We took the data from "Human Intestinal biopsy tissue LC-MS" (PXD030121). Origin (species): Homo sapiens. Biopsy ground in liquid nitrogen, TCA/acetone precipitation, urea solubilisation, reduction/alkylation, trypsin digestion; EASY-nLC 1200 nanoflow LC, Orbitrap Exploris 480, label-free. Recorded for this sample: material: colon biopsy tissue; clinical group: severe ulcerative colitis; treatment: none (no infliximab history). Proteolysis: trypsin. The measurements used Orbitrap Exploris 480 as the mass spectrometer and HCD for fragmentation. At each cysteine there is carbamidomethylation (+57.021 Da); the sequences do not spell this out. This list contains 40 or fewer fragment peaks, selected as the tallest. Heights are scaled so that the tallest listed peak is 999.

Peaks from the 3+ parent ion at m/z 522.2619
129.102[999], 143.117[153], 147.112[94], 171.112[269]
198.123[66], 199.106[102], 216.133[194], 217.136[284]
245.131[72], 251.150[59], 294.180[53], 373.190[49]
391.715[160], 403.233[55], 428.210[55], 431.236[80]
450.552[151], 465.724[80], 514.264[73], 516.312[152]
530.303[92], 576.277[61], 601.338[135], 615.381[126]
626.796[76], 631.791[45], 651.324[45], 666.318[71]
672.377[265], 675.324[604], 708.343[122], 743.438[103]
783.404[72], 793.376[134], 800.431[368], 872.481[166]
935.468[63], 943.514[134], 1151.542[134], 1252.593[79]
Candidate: SKPTSENLGHGYFK, probability 0.99
Modified residues: none
Explained intensity: 49%
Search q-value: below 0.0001
Source protein: Sialate O-acetylesterase (SIAE, Q9HAT2)
Taxon: Homo sapiens
Order taken from the database: S1-K2, S5-E6, N7-L8, G11-Y12
Ion assignments:
129.102[999] <y1-18>, 143.117[153] <n/a>, 147.112[94] <y1>, 171.112[269] <n/a>
198.123[66] <b2-18>, 199.106[102] <b2-17>, 216.133[194] <b2>, 217.136[284] <n/a>
245.131[72] <n/a>, 251.150[59] <n/a>, 294.180[53] <y2>, 373.190[49] <n/a>
391.715[160] <n/a>, 403.233[55] <n/a>, 428.210[55] <n/a>, 431.236[80] <n/a>
450.552[151] <y12^3>, 465.724[80] <n/a>, 514.264[73] <y4>, 516.312[152] <n/a>
530.303[92] <n/a>, 576.277[61] <y10^2>, 601.338[135] <n/a>, 615.381[126] <n/a>
626.796[76] <y11^2>, 631.791[45] <n/a>, 651.324[45] <y5>, 666.318[71] <y12-18^2>
672.377[265] <n/a>, 675.324[604] <y12^2>, 708.343[122] <y6>, 743.438[103] <n/a>
783.404[72] <n/a>, 793.376[134] <n/a>, 800.431[368] <n/a>, 872.481[166] <n/a>
935.468[63] <y8>, 943.514[134] <n/a>, 1151.542[134] <y10>, 1252.593[79] <y11>